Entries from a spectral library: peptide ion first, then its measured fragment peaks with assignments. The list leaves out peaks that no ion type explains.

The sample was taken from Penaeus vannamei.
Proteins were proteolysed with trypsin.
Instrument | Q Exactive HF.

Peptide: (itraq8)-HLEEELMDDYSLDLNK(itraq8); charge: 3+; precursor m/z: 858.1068
104.053,11 [imm(M)]
110.072,19 [imm(H)]
136.076,100 [imm(Y)]
407.223,14 [b4^2]
442.269,26 [b1]
451.314,52 [y1]
471.744,68 [b5^2]
528.286,39 [b6^2]
555.355,15 [b2]
565.356,72 [y2]
651.320,13 [b8^2]
678.447,19 [y3]
684.401,13 [b3]
708.833,39 [b9^2]
793.472,29 [y4]
813.445,10 [b4]
906.550,11 [y5]
942.484,26 [b5]
993.584,12 [y6]
1055.564,21 [b6]
1186.595,9 [b7]
1416.667,9 [b9]
Match confidence: almost certain

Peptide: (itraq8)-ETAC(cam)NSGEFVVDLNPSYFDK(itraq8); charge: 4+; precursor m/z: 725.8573
102.055,19 [imm(E)]
133.043,21 [imm(C(cam))]
136.076,68 [imm(Y)]
157.097,24 [internal PS-CO]
167.081,11 [internal PS-H2O]
185.092,17 [internal PS]
187.072,14 [internal GE]
201.124,21 [internal DL-CO]
215.102,11 [internal VD]
228.134,12 [internal LN]
229.117,13 [internal DL]
277.117,10 [internal EF]
314.171,12 [internal VVD]
328.186,12 [internal VDL]
343.159,11 [internal DLN]
434.250,41 [b1]
451.313,100 [y1]
530.780,29 [y6^2]
535.298,21 [b2]
566.339,59 [y2]
606.333,43 [b3]
713.408,61 [y3]
766.359,24 [b4]
876.472,25 [y4]
880.406,18 [b5]
963.505,13 [y5]
967.446,10 [b6]
1024.464,13 [b7]
1060.553,47 [y6]
1153.499,49 [b8]
1300.574,14 [b9]
Match confidence: almost certain

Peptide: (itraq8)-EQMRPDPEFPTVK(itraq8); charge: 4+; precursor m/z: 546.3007
102.055,15 [imm(E)]
374.745,13 [y4^2]
434.250,11 [b1]
451.314,100 [y1]
531.269,71 [b6^2]
550.383,22 [y2]
644.318,57 [b8^2]
651.432,11 [y3]
717.854,18 [b9^2]
Match confidence: almost certain